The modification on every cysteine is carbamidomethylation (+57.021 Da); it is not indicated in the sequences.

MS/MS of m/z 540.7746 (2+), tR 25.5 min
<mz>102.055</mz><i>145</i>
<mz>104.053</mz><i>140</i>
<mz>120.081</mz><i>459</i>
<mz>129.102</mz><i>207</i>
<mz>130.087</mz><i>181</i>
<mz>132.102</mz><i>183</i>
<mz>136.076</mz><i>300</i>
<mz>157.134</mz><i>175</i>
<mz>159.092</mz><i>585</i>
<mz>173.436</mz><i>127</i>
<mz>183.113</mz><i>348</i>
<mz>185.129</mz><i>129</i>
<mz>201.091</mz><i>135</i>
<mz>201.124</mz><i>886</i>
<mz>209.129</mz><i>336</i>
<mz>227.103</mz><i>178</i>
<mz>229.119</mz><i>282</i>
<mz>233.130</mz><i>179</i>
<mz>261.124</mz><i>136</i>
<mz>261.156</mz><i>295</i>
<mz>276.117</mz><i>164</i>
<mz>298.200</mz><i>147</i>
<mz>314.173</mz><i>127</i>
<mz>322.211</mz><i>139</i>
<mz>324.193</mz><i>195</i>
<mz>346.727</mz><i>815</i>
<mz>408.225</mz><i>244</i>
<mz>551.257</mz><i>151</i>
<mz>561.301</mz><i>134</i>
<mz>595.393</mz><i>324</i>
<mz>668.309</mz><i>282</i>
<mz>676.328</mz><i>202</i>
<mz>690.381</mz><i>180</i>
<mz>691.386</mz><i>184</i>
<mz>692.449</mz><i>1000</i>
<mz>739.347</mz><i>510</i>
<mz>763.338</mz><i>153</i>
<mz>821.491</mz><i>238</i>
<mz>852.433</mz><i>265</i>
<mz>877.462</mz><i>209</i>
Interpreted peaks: 102.06 a1+, 104.05 Imm-M, 120.08 Imm-F, 129.10 y1-H2O+, 130.09 y1-NH3+, 201.12 a2+, 229.12 b2+, 261.16 y2+, 314.17 int. LAE, 324.19 b3-H2O+, 408.23 y3+, 668.31 y5+, 739.35 y6+, 852.43 y7+
Putative peptide: EVLAEMFNK - confident
Formula: C48H77N11O15S
Precursor error: +2.3 ppm
Share of listed intensity explained: 38%
Neutral mass: 1079.535 Da
Order not shown by the fragments: E1-V2, E5-M6, N8-K9

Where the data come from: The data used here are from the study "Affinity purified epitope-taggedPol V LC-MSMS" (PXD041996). Sample origin: Arabidopsis thaliana. RNA polymerase V was affinity purified from an Arabidopsis thaliana T87 cell line stably expressing FLAG-tagged NRPE1 and analysed by LC-MS/MS to confirm its subunit composition, supporting a cryo-EM structure of the Pol V elongation complex bound to KTF1. A single run was acquired. Sample details: strain: T87 cell line; material: cultured cells; genotype: stably expressing 3xFLAG-10xHis-NRPE1 and GFP; extract: anti-FLAG affinity purified Pol V complex; medium: JPL3 medium. Proteins were cut into peptides with trypsin. Instrument: Q Exactive, HCD.